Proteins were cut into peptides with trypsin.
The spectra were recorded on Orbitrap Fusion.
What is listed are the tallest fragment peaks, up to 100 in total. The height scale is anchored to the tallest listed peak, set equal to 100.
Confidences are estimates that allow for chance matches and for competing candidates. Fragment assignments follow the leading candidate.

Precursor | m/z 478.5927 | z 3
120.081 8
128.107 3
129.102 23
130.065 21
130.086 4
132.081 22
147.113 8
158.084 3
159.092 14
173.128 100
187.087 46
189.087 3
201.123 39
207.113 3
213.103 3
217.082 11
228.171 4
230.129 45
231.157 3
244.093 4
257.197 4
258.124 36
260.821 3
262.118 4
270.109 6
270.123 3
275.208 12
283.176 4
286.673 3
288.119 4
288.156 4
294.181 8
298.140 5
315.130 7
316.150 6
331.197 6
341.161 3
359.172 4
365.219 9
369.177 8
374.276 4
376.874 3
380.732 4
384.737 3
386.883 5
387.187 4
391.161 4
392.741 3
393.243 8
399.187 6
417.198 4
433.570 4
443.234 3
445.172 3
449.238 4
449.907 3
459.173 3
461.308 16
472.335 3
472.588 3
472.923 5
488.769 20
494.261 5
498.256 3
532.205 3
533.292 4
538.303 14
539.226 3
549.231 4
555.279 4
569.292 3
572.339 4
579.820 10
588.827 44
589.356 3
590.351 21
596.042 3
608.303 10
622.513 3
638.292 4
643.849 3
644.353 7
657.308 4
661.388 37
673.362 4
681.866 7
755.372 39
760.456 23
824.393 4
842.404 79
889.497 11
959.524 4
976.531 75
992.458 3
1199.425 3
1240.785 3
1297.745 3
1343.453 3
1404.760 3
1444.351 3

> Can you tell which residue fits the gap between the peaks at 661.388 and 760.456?
Gap of 99.068 observed, consistent with residue mass 99.068 for valine (V).

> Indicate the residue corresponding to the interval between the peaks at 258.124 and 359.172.
Subtraction gives 101.048, which matches the residue mass of threonine (T) (101.048).

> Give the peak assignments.
- y1, 147.113
- y2, 275.208
- y3, 374.276
- y4, 461.308
- y4++, 231.157
- y5, 590.351
- y6, 661.388
- y6++, 331.197
- y7, 760.456
- y7++, 380.732
- y8, 889.497
- y9, 976.531
- y9++, 488.769
- y10++, 538.303
- y11++, 588.827
- y12++, 681.866
- b2, 258.124
- b3, 359.172
- y1-H2O, 129.102
- y1-NH3, 130.086
- y2-H2O, 257.197
- y5-H2O, 572.339
- y5-H2O++, 286.673
- y11-H2O++, 579.820
- b3-H2O, 341.161
- b7-H2O, 755.372
- a2, 230.129
- precursor-H2O+++, 472.588
- internal-TV-CO, 173.128
- internal-SE-CO, 189.087
- internal-TV, 201.123
- internal-SE, 217.082
- internal-VK, 228.171
- internal-AES-H2O, 270.109
- internal-AES, 288.119
- internal-TVS, 288.156
- internal-VSE-H2O, 298.140
- internal-VSE, 316.150
- internal-SEVA, 387.187
- internal-TVSE, 417.198
- imm W, 159.092

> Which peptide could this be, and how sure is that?
AWTVSEVAESVKK (99%)